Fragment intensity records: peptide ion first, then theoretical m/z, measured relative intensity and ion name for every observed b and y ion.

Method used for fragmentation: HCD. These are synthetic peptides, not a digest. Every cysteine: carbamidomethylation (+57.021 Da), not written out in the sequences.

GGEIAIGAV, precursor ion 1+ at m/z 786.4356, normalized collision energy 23
(541.298,100.0) (b6)
(428.214,99.3) (b5)
(669.357,77.5) (b8)
(598.320,30.9) (b7)
(359.229,20.0) (y4)
(430.266,18.3) (y5)
(357.177,12.7) (b4)
(244.093,4.7) (b3)
(543.350,4.4) (y6)
(246.145,2.7) (y3)
(189.123,1.3) (y2)
(672.393,0.6) (y7)
(115.050,0.4) (b2)
(118.086,0.2) (y1)

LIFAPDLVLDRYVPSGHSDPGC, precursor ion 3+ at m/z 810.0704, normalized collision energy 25
(227.175,100.0) (b2)
(1101.518,93.3) (y20++)
(992.465,84.6) (y18++)
(333.123,65.6) (y3)
(913.347,54.7) (y9)
(374.244,44.1) (b3)
(1027.984,26.6) (y19++)
(445.281,14.7) (b4)
(886.425,8.5) (y16++)
(179.048,6.8) (y1)
(448.150,6.8) (y4)
(457.177,5.3) (y9++)
(780.349,4.1) (y14++)
(672.241,4.0) (y6)
(829.883,4.0) (y15++)
(236.070,4.0) (y2)
(729.262,3.8) (y7)
(943.939,3.5) (y17++)
(535.182,3.4) (y5)
(1158.060,2.5) (y21++)
(816.294,2.4) (y8)
(1331.580,2.2) (y12)
(1559.691,1.6) (y14)
(723.807,1.4) (y13++)
(666.294,1.0) (y12++)
(1446.607,0.9) (y13)
(1048.544,0.8) (b19++)
(1175.479,0.7) (y11)
(708.898,0.7) (b12++)
(1125.581,0.5) (b21++)
(1515.857,0.5) (b13)
(758.432,0.5) (b13++)

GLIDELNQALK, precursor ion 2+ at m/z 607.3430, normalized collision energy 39
(930.489,100.0) (y8)
(573.336,46.0) (y5)
(171.113,40.4) (b2)
(686.420,38.6) (y6)
(815.462,35.6) (y7)
(331.234,33.6) (y3)
(147.113,28.1) (y1)
(459.293,20.0) (y4)
(260.197,18.9) (y2)
(1043.573,18.5) (y9)
(284.197,6.1) (b3)
(399.224,5.1) (b4)
(528.266,3.5) (b5)
(641.350,0.8) (b6)

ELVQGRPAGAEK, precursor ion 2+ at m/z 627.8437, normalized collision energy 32
(913.485,100.0) (y9)
(243.134,89.8) (b2)
(785.426,78.5) (y8)
(1012.553,74.9) (y10)
(506.780,73.4) (y10++)
(147.113,43.1) (y1)
(1108.575,40.7) (b11)
(563.322,36.2) (y11++)
(457.246,28.2) (y9++)
(979.532,25.2) (b10)
(572.304,23.5) (y6)
(683.383,15.9) (b6)
(276.155,14.8) (y2)
(342.195,12.0) (b6++)
(342.202,12.0) (b3)
(404.214,9.2) (y4)
(908.495,7.6) (b9)
(851.473,6.6) (b8)
(728.405,6.2) (y7)
(347.193,4.8) (y3)
(393.217,1.6) (y8++)
(470.261,1.3) (b4)
(490.270,1.3) (b10++)
(475.251,1.1) (y5)

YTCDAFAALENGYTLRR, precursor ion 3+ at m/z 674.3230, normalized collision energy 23
(878.925,100.0) (y15++)
(798.910,34.2) (y14++)
(265.118,27.6) (b2)
(705.878,24.0) (y12++)
(929.449,23.4) (y16++)
(741.397,18.7) (y13++)
(632.344,17.1) (y11++)
(596.825,6.5) (y10++)
(540.176,3.5) (b4)
(561.307,2.7) (y9++)
(611.213,2.3) (b5)
(425.149,2.2) (b3)
(440.243,2.0) (y7++)
(504.765,1.4) (y8++)
(175.119,1.2) (y1)
(758.281,0.6) (b6)
(829.319,0.5) (b7)

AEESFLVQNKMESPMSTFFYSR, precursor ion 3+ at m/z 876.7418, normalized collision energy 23
(568.266,100.0) (y9++)
(1135.524,73.6) (y9)
(976.456,61.8) (y16++)
(820.399,43.4) (y6)
(1032.998,42.2) (y17++)
(907.431,42.0) (y7)
(1222.556,39.6) (y10)
(926.921,37.7) (y15++)
(611.782,31.7) (y10++)
(201.087,30.8) (b2)
(1493.694,29.8) (b13)
(1214.569,29.4) (y20++)
(1106.532,28.3) (y18++)
(1150.048,28.0) (y19++)
(776.383,26.3) (b7)
(719.351,26.1) (y5)
(572.283,23.9) (y4)
(1406.662,23.5) (b12)
(747.351,20.5) (b13++)
(677.314,19.5) (b6)
(1038.471,19.0) (y8)
(862.892,17.6) (y14++)
(1351.599,16.5) (y11)
(330.130,14.7) (b3)
(1277.620,12.0) (b11)
(703.835,11.1) (b12++)
(417.162,11.1) (b4)
(425.214,10.8) (y3)
(795.877,8.9) (b14++)
(564.230,8.4) (b5)
(805.871,8.3) (y13++)
(573.793,8.2) (b10++)
(1146.579,7.8) (b10)
(175.119,7.2) (y1)
(262.151,5.9) (y2)
(1018.484,5.2) (b9)
(904.441,5.2) (b8)

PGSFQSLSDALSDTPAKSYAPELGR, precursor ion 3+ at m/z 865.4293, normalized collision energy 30
(892.452,100.0) (y8)
(1039.524,84.5) (y20++)
(939.466,68.5) (y18++)
(594.822,59.6) (y11++)
(645.346,57.4) (y12++)
(1188.637,56.3) (y11)
(571.320,54.5) (y5)
(242.114,47.2) (b3)
(805.420,37.0) (y7)
(517.241,35.2) (b5)
(1103.537,35.0) (b11)
(1103.553,35.0) (y21++)
(642.357,31.2) (y6)
(155.081,30.6) (b2)
(838.436,29.0) (y16++)
(996.008,29.0) (y19++)
(1020.547,23.0) (y9)
(895.950,22.2) (y17++)
(345.224,22.0) (y3)
(746.376,21.8) (y14++)
(389.182,19.8) (b4)
(510.777,19.5) (y9++)
(919.416,18.8) (b9)
(990.453,16.3) (b10)
(1305.596,16.1) (b13)
(717.357,15.5) (b7)
(1249.114,14.9) (y24++)
(1491.744,14.7) (y14)
(1177.087,14.1) (y22++)
(1091.584,13.4) (y10)
(604.273,12.6) (b6)
(802.918,12.0) (y15++)
(1220.603,11.7) (y23++)
(1289.685,11.3) (y12)
(1406.643,9.1) (b14)
(175.119,8.5) (y1)
(1404.712,6.8) (y13)
(232.140,6.5) (y2)
(895.434,6.0) (b18++)
(702.859,5.9) (y13++)
(804.389,5.8) (b8)
(546.296,5.7) (y10++)
(1604.828,2.8) (y15)
(1574.733,2.0) (b16)
(1012.484,2.0) (b20++)
(1675.865,1.7) (y16)
(976.965,1.0) (b19++)

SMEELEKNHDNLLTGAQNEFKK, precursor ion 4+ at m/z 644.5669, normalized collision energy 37
(219.080,100.0) (b2)
(1022.527,99.4) (y9)
(664.283,72.8) (b11++)
(921.479,72.2) (y8)
(665.362,66.1) (y5)
(147.113,59.5) (y1)
(422.276,50.5) (y3)
(275.208,48.3) (y2)
(720.825,48.0) (b12++)
(348.122,43.2) (b3)
(477.165,31.5) (b4)
(793.420,25.6) (y6)
(1135.611,25.1) (y10)
(864.457,22.4) (y7)
(551.319,22.4) (y4)
(511.767,21.5) (y9++)
(607.261,20.5) (b10++)
(461.243,16.0) (y8++)
(856.401,13.4) (b15++)
(432.732,11.7) (y7++)
(443.191,10.6) (b11+++)
(568.309,10.1) (y10++)
(590.249,8.6) (b5)
(700.367,8.4) (y18+++)
(807.915,8.4) (y14++)
(397.214,5.9) (y6++)

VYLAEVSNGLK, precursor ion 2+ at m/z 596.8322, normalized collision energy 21
(263.139,100.0) (b2)
(930.525,82.1) (y9)
(817.441,66.0) (y8)
(376.223,41.8) (b3)
(746.404,37.2) (y7)
(465.766,27.0) (y9++)
(617.362,22.5) (y6)
(518.293,18.2) (y5)
(447.260,16.6) (b4)
(547.298,13.3) (y10++)
(576.303,11.8) (b5)
(675.371,7.2) (b6)
(1093.589,5.5) (y10)
(431.261,5.3) (y4)
(147.113,4.7) (y1)
(317.218,2.3) (y3)
(1046.552,2.2) (b10)
(762.403,1.6) (b7)
(260.197,0.9) (y2)
(933.468,0.8) (b9)
(876.446,0.6) (b8)
(373.706,0.5) (y7++)
(409.224,0.3) (y8++)

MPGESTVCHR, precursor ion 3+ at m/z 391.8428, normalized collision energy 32
(472.209,100.0) (y3)
(945.421,62.1) (y8)
(759.357,49.4) (y6)
(175.119,47.5) (y1)
(571.277,36.3) (y4)
(473.214,30.2) (y8++)
(672.325,27.3) (y5)
(312.178,26.3) (y2)
(888.399,16.7) (y7)
(380.182,8.9) (y6++)
(236.608,8.8) (y3++)
(521.740,7.7) (y9++)
(336.666,6.0) (y5++)
(286.142,5.5) (y4++)
(156.593,3.8) (y2++)
(415.165,2.8) (b4)

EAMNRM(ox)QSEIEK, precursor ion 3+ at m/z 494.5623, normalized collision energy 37
(147.113,100.0) (y1)
(276.155,70.3) (y2)
(389.239,38.9) (y3)
(605.314,37.7) (y5)
(575.780,28.1) (y9++)
(518.758,19.6) (y8++)
(201.087,17.4) (b2)
(518.282,16.4) (y4)
(641.300,16.4) (y10++)
(964.398,7.6) (b8)
(602.271,5.9) (b5)
(733.373,5.3) (y6)
(880.408,4.2) (y7)

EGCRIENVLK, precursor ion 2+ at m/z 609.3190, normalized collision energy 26
(1071.525,100.0) (b9)
(958.441,99.6) (b8)
(147.113,78.2) (y1)
(479.724,48.7) (b8++)
(544.798,48.5) (y9++)
(260.197,44.9) (y2)
(430.190,25.3) (b7++)
(859.373,22.1) (b7)
(745.330,18.3) (b6)
(473.308,9.9) (y4)

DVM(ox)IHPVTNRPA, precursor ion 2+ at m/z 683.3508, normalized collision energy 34
(754.421,100.0) (y7)
(362.138,36.0) (b3)
(891.480,25.0) (y8)
(446.243,13.8) (y8++)
(187.108,12.6) (y2)
(215.103,8.5) (b2)
(558.299,7.1) (y5)
(1004.564,6.3) (y9)
(612.281,6.2) (b5)
(377.714,5.2) (y7++)
(576.303,5.0) (y10++)
(657.368,4.8) (y6)
(475.222,4.0) (b4)
(590.301,2.0) (b10++)
(625.837,1.8) (y11++)
(457.252,1.7) (y4)
(355.171,1.2) (b6++)
(502.785,1.0) (y9++)
(343.209,1.0) (y3)
(808.402,0.8) (b7)
(709.334,0.5) (b6)
(1151.599,0.4) (y10)